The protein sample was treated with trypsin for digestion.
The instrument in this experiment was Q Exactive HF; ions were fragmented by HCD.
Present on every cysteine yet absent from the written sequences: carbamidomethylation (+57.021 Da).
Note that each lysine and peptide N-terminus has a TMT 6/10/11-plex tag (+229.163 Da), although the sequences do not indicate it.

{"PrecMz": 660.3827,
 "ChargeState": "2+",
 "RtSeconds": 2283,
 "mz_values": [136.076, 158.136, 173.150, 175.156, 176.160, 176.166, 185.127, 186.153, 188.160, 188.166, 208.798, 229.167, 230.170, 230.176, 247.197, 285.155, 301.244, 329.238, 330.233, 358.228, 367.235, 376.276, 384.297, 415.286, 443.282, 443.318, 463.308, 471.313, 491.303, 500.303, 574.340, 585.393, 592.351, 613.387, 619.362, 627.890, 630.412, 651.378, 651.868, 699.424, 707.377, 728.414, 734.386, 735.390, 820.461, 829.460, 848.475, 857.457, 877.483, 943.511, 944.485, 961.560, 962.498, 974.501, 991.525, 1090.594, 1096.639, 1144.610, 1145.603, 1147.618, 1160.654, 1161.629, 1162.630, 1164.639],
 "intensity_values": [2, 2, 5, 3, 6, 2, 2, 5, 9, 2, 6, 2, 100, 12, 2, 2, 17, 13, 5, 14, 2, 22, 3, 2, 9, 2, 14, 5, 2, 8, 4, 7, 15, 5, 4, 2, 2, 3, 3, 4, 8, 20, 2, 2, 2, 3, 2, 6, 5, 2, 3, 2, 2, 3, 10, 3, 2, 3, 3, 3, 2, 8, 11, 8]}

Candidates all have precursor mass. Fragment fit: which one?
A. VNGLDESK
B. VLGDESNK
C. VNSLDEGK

A = VNGLDESK. b and y ions that find a matching peak: 14 for A, 4 for B and 6 for C.

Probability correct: 99%
Ion assignments: 230.170 [tag ion] | 376.276 [y1] | 728.414 [b5] | 301.244 [a1] | 592.351 [y3] | 463.308 [y2] | 329.238 [b1] | 991.525 [y7] | 443.282 [b2] | 707.377 [y4] | 500.303 [b3] | 585.393 [a4] | 857.457 [b6] | 613.387 [b4] | 877.483 [y6] | 574.340 [y3-H2O] | 974.501 [y7-NH3] | 651.868 [p-NH3++] | 944.485 [b7] | 651.378 [p-H2O++] | 829.460 [a6] | 820.461 [y5] | 415.286 [a2] | 285.155 [internal NGL]